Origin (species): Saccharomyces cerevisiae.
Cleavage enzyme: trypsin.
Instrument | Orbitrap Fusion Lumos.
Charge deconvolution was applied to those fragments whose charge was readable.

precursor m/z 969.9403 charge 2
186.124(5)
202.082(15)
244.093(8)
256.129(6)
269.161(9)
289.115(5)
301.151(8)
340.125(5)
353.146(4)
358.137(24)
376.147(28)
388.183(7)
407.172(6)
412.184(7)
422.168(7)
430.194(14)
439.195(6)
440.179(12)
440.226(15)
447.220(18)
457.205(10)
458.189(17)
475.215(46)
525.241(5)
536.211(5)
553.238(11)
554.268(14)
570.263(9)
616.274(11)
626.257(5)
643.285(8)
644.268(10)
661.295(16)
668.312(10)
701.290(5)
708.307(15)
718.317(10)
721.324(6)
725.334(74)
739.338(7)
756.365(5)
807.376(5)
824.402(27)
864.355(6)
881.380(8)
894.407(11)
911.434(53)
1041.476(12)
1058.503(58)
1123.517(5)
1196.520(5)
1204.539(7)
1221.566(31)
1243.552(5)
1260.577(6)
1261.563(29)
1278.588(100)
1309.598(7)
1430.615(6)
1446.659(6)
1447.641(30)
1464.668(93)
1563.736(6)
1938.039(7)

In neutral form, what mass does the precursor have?
First m/z − 1.00728, then × 2: 1937.866 Da.

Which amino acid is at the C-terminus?
H, that is, histidine.

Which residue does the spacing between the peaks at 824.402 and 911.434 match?
Taking the difference yields 87.032, in agreement with serine (S), residue mass 87.032.

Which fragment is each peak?
m/z 269.161: y2 +IH
m/z 440.226: y4 +GN
m/z 554.268: y5 +N
m/z 668.312: y6 +N
m/z 725.334: y7 +G
m/z 824.402: y8 +V
m/z 911.434: y9 +S
m/z 1058.503: y10 +F
m/z 1221.566: y11 +Y
m/z 1278.588: y12 +G
m/z 1464.668: y13 +W
m/z 1563.736: y14 +V
m/z 376.147: b4
m/z 475.215: b5 +V
m/z 661.295: b6 +W
m/z 718.317: b7 +G
m/z 881.380: b8 +Y
m/z 708.307: y7-NH3
m/z 807.376: y8-NH3
m/z 894.407: y9-NH3
m/z 447.220: y9-H2O^2
m/z 1041.476: y10-NH3
m/z 1204.539: y11-NH3
m/z 1260.577: y12-H2O
m/z 1261.563: y12-NH3
m/z 1446.659: y13-H2O
m/z 1447.641: y13-NH3
m/z 244.093: b3-H2O
m/z 358.137: b4-H2O
m/z 457.205: b5-H2O
m/z 458.189: b5-NH3
m/z 643.285: b6-H2O
m/z 644.268: b6-NH3
m/z 701.290: b7-NH3
m/z 864.355: b8-NH3
m/z 202.082: int(SN)
m/z 289.115: int(SSN)
m/z 301.151: int(SNV)
m/z 388.183: int(SSNV)
m/z 407.172: int(WGY)

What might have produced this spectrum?
SSSNVWGYFSVGNNGNIH (very high, 99%)

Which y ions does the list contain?
y2, y4, y5, y6, y7, y8, y9, y10, y11, y12, y13 and y14.